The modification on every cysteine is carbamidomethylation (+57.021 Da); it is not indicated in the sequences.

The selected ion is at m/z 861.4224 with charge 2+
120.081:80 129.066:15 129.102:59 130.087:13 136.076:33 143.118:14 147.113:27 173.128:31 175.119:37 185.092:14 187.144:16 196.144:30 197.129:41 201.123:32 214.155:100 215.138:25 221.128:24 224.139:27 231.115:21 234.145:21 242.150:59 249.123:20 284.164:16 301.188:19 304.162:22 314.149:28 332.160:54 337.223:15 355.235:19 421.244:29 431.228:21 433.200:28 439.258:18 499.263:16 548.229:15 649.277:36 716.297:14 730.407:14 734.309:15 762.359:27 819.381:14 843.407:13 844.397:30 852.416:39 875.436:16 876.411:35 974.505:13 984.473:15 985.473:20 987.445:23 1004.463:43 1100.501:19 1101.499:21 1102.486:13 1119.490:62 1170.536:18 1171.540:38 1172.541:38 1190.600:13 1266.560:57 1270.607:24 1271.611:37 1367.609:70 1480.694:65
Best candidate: QILTFDQNLTDEER 0.99
Modifications: none
Calculated monoisotopic mass: 1720.8268 Da
Intensity explained: 54%
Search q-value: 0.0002
Interpreted peaks: 175.119 -> y1+, 304.162 -> y2+, 433.200 -> y3+, 548.229 -> y4+, 649.277 -> y5+, 762.359 -> y6+, 876.411 -> y7+, 1004.463 -> y8+, 1119.490 -> y9+, 1266.560 -> y10+, 1367.609 -> y11+, 1480.694 -> y12+, 242.150 -> b2+, 355.235 -> b3+, 987.445 -> y8-NH3+, 224.139 -> b2-H2O+, 337.223 -> b3-H2O+, 439.258 -> b4-NH3+, 214.155 -> a2+, 852.416 -> precursor-H2O++, 187.144 -> internal LT-CO, 197.129 -> internal LT-H2O, 215.138 -> internal LT, 221.128 -> internal TF-CO, 231.115 -> internal TF-H2O, 249.123 -> internal TF, 120.081 -> Imm-F

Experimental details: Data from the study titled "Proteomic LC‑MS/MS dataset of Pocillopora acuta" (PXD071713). organism=Pocillopora acuta. Recorded for this sample: material: whole larvae (pool of 10); time: planula larva. The sample was digested using trypsin. Instrument: Q Exactive HF; fragmentation: HCD.